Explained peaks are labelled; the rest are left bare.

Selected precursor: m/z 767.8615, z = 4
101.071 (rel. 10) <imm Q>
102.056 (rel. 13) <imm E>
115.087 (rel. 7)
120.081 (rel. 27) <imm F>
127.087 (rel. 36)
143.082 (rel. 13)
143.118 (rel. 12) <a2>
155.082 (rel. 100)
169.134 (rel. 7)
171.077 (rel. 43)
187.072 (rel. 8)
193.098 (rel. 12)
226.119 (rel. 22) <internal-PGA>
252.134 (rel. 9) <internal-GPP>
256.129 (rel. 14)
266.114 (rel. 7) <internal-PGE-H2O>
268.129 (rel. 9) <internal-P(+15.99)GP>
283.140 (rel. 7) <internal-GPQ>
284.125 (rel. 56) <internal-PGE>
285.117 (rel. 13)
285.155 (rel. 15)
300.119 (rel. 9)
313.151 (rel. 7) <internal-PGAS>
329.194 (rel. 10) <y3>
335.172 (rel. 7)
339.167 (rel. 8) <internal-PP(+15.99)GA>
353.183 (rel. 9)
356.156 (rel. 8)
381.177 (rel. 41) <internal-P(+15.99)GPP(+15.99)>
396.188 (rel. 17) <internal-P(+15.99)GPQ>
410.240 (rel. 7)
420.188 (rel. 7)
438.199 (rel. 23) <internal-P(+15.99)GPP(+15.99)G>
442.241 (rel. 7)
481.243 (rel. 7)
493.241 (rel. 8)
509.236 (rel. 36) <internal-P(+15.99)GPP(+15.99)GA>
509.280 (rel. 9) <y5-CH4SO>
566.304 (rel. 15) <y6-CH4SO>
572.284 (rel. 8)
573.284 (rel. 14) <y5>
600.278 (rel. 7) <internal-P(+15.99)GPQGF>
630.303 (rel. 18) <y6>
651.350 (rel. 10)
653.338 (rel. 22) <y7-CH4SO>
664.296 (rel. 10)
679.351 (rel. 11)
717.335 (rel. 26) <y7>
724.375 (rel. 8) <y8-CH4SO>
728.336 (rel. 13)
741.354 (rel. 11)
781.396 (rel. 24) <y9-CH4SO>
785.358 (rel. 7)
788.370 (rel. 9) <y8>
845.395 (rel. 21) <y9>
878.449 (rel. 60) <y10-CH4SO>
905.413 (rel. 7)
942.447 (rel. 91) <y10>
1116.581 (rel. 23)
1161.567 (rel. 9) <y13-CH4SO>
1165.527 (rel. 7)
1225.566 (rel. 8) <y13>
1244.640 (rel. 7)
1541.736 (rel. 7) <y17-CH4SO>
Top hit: GLP(+15.99)GPP(+15.99)GAP(+15.99)GPQGFQGPPGEPGEPGASGPM(+15.99)GPR (very low)

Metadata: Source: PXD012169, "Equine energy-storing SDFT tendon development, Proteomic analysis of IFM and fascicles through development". organism=Equus caballus. Recorded for this sample: material: superficial digital flexor tendon fascicles; time: 1-2 years. The proteins were cleaved with trypsin. The mass spectrometer used for acquisition was Q Exactive.